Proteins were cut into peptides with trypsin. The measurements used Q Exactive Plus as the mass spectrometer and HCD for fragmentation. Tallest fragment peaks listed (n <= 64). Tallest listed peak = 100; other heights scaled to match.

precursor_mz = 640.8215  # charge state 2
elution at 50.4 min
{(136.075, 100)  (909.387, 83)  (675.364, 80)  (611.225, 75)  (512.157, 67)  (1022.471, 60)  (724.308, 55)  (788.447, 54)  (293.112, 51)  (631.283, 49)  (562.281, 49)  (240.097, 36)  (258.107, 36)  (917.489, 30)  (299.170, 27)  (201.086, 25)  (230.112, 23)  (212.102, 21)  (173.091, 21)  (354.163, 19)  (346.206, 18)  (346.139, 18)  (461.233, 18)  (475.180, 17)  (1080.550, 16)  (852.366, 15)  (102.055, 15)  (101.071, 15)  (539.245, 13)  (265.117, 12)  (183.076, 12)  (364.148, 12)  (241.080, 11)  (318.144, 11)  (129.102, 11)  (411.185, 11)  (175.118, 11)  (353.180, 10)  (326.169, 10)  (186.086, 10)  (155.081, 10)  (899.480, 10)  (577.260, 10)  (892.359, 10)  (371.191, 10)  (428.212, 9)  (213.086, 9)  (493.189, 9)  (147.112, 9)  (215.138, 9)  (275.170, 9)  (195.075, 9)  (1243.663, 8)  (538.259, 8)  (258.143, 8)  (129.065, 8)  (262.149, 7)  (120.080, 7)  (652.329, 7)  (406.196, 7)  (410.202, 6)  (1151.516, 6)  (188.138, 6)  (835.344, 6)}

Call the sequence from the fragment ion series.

Precursor neutral mass is 1279.628 Da (m/z 640.8215, charge state 2+).

The y series goes from the C-terminus, and its starting value is water plus a proton (19.018):
y1 147.112: +128.094 = K
y2 275.170: +128.058 = Q
y3 346.206: +71.036 = A
y4 461.233: +115.027 = D
y5 562.281: +101.048 = T
y6 675.364: +113.083 = L/I
y7 788.447: +113.083 = L/I
y8 917.489: +129.042 = E
y9 1080.550: +163.061 = Y
Final y -> MH+: 200.09 = a gap that may be A + E (this step gives no order)

b ladder from the N-terminus, baseline proton = 1.007:
b2 201.086: +200.079 = a gap that may be A + E, or C + P (this step gives no order)
b3 364.148: +163.062 = Y
b4 493.189: +129.041 = E

These singly charged ions give only part of the sequence: (200.079 Da)YELLTDAQK. L stands for leucine or isoleucine, which have the same mass.

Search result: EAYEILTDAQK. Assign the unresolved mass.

Gap 200.079 -> EA (200.080)
Whole peptide: calculated 1279.630 Da, measured 1279.628.

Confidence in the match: 99%
Peaks accounted for: 101.071 (Imm-Q); 102.055 (a1); 129.102 (y1-H2O); 136.075 (Imm-Y); 147.112 (y1); 173.091 (a2); 183.076 (b2-H2O); 201.086 (b2); 258.143 (y2-NH3); 275.170 (y2); 346.139 (b3-H2O); 346.206 (y3); 364.148 (b3); 406.196 (int. YEI); 461.233 (y4); 475.180 (b4-H2O); 493.189 (b4); 562.281 (y5); 675.364 (y6); 788.447 (y7); 899.480 (y8-H2O); 917.489 (y8); 1080.550 (y9)